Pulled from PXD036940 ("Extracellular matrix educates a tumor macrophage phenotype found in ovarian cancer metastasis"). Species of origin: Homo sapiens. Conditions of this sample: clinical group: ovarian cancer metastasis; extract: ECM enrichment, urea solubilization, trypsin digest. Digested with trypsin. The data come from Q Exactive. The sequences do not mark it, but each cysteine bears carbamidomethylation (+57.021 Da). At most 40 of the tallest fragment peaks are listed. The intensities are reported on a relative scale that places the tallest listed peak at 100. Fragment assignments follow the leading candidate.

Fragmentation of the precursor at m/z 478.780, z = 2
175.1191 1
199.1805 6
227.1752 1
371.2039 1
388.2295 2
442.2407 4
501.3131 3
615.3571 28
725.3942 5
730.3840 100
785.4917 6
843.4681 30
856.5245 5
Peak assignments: y6 730.3840; y7 843.4681; y5 615.3571; a2 199.1805; y4 501.3131; y3 388.2295; y3-NH3 371.2039; y1 175.1191; b2 227.1752
Proposed peptides: {"LLDNLNVR": "99%"}
Modifications: none; Calculated mass: 955.5451 Da; Matched intensity: 90%; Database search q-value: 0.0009; Precursor neutral mass: 955.545 Da; Residues the ladder does not order: N6-V7